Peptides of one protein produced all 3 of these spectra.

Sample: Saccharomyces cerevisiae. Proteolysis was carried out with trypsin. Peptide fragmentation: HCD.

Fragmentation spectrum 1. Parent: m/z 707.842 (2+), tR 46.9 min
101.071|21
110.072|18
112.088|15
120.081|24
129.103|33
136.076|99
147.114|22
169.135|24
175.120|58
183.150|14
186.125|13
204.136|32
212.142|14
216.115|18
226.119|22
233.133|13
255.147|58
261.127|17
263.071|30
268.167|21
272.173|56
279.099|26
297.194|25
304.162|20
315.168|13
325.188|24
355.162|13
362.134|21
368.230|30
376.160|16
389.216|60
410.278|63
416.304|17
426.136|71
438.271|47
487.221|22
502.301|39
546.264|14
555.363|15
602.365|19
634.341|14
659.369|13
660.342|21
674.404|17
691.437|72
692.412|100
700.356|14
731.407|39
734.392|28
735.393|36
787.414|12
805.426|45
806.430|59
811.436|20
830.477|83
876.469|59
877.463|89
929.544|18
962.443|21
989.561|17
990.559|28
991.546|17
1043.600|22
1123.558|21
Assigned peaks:
mz,ion
101.071,immonium Q
129.103,y1-H2O
136.076,immonium Y
147.114,y1
186.125,y2-H2O
204.136,y2
279.099,b2
315.168,y3-NH3
389.216,y4
426.136,b3
502.301,y5
734.392,y7
787.414,y8-H2O
805.426,y8
876.469,y9
989.561,y10
Peptide matches:
1. YDM(ox)LAATMLGQGK (confidence 99%)

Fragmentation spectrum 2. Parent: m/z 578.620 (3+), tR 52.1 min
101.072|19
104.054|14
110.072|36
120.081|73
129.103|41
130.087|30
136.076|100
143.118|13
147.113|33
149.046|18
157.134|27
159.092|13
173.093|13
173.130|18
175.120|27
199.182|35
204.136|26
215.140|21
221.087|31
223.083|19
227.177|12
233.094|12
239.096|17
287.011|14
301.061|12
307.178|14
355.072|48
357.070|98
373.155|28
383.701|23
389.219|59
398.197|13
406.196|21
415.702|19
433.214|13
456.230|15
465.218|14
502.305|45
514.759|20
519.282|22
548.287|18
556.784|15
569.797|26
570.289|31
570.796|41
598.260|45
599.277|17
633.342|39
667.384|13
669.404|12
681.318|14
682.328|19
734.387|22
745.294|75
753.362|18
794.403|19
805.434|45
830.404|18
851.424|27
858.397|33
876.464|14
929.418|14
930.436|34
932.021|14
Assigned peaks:
mz,ion
101.072,immonium Q
104.054,immonium M
129.103,y1-H2O
130.087,y1-NH3
136.076,immonium Y
147.113,y1
204.136,y2
373.155,b5(2+)
389.219,y4
465.218,b7(2+)
502.305,y5
598.260,b4
633.342,y6
734.387,y7
745.294,b5
805.434,y8
858.397,b6
876.464,y9
929.418,b7
Peptide matches:
1. YRYDM(ox)LAATMLGQGK (confidence 99%)

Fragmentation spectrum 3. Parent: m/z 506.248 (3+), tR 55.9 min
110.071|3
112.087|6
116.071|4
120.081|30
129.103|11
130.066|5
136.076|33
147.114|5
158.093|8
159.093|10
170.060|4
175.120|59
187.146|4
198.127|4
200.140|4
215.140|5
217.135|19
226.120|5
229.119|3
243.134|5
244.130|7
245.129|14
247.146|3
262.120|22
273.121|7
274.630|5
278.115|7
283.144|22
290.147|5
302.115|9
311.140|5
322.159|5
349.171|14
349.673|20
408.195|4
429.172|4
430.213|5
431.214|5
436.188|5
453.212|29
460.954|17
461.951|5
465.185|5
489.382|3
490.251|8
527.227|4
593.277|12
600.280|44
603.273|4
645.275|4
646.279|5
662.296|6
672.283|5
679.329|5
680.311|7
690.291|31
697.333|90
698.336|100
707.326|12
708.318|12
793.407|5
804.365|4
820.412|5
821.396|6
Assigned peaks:
mz,ion
112.087,immonium R-NH3
120.081,immonium F
136.076,immonium Y
158.093,y1-NH3
159.093,immonium W
175.120,y1
217.135,internal-PF-CO
226.120,b2-H2O
244.130,b2
245.129,internal-PF
273.121,y2-NH3
278.115,internal-YN
283.144,internal-FY-CO
290.147,y2
302.115,internal-DW
311.140,internal-FY
349.171,y5(2+)
408.195,internal-PFY
430.213,b3
436.188,y3-NH3
453.212,y3
593.277,b4
600.280,y4
679.329,y5-H2O
680.311,y5-NH3
690.291,b5-NH3
697.333,y5
Peptide matches:
1. KDWYNLPFYDR (confidence 99%)

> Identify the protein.
Delta-1-pyrroline-5-carboxylate dehydrogenase, mitochondrial (PUT2, P07275).

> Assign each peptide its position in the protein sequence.
KDWYNLPFYDR (114-124), YRYDMLAATMLGQGK (139-153), YDMLAATMLGQGK (141-153).

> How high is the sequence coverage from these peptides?
26 of 575 residues; coverage 5%.